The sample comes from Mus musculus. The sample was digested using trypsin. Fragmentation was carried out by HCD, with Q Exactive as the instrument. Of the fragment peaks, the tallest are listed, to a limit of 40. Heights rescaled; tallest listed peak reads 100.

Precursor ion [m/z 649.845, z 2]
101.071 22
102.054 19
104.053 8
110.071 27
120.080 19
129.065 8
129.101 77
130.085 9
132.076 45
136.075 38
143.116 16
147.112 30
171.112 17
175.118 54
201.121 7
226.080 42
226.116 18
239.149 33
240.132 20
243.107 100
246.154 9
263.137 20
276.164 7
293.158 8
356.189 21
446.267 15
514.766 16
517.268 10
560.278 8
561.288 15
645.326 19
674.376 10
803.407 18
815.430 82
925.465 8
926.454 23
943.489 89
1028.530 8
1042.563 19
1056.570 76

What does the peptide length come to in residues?
The peptide has 11 residues.

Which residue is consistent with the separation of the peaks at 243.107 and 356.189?
The residue matching the gap of 113.082 is leucine or isoleucine (L/I), residue mass 113.084.

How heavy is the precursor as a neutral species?
1297.675 Da, i.e. (m/z − 1.00728) × 2.

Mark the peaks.
imm. Q = 101.07, imm. E = 102.05, internal-GL-CO = 143.12, internal-GL = 171.11, y1 = 175.12, b2-NH3 = 226.08, b2 = 243.11, b3 = 356.19, y4 = 517.27, y5 = 645.33, y7 = 815.43, y8-NH3 = 926.45, y8 = 943.49, y9 = 1056.57

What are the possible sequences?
{"NQIQGLQENVR": "almost certain"}